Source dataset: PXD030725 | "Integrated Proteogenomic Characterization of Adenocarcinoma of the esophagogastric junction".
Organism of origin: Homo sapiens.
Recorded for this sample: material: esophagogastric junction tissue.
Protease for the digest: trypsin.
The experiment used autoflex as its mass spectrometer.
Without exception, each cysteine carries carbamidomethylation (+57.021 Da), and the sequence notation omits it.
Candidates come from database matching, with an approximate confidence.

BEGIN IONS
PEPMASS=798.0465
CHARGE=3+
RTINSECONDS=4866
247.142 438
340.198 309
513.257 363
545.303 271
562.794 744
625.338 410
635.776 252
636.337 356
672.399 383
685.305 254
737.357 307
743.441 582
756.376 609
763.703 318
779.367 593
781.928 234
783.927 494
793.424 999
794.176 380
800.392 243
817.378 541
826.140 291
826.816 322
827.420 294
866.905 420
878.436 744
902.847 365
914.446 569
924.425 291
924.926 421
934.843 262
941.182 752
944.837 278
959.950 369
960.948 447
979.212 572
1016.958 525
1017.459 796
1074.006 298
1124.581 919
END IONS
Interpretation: FVLNADVCSDFPLSAMLEAHR
Confidence: 99%
Close rivals: none close
Mods: only the fixed ones | Elemental formula: C105H162N28O32S2 | Monoisotopic mass: 2391.1351 Da | Share of listed intensity explained: 42% | Source protein: Mannose-1-phosphate guanylyltransferase regulatory subunit alpha (GMPPA, Q96IJ6) | Species: Homo sapiens
Fragment assignments:
1124.58,y10
1017.46,y18^2 13C
562.79,y10^2
756.38,y6
914.45,y8
817.38,y14^2
1016.96,y18^2
247.14,b2
924.93,y16^2 13C
866.91,y15^2
625.34,y5
737.36,y13^2
827.42,y7
924.43,y16^2
545.30,b5